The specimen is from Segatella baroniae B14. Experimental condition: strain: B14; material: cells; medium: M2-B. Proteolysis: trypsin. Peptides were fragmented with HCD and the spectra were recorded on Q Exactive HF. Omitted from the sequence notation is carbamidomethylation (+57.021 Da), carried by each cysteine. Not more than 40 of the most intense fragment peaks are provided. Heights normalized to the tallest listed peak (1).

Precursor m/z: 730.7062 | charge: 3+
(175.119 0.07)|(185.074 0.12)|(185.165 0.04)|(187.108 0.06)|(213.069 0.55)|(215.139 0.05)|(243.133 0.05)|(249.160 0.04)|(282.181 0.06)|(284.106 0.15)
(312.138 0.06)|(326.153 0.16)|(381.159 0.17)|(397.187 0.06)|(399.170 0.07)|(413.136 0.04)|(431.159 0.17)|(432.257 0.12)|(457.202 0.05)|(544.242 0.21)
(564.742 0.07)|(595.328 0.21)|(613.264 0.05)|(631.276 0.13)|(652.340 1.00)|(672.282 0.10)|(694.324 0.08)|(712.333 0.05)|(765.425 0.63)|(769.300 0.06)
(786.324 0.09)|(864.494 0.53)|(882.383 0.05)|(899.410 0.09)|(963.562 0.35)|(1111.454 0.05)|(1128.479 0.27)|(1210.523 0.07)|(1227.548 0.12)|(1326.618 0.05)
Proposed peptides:
1. LEDDAQNLNDVVVIGYGTVR, 0.99
Modifications: none
Chemical formula: C94H152N26O34
Calculated mass: 2189.0964 Da
Backbone bonds with an ion: 11 of 19
From protein: Outer membrane protein (PBR_0606, D8DZK0)
Species: Segatella baroniae
Order not shown by the fragments: L1-E2, D3-Q6, N9-D10, G15-Y16, G17-V19
Identified fragments:
m/z 175.119: y1+
m/z 215.139: a2+
m/z 243.133: b2+
m/z 432.257: y4+
m/z 457.202: int NLND
m/z 652.340: y6+
m/z 672.282: b6+
m/z 765.425: y7+
m/z 769.300: b7-NH3+
m/z 786.324: b7+
m/z 864.494: y8+
m/z 882.383: b8-NH3+
m/z 899.410: b8+
m/z 963.562: y9+
m/z 1111.454: b10-NH3+
m/z 1128.479: b10+
m/z 1210.523: b11-NH3+
m/z 1227.548: b11+
m/z 1326.618: b12+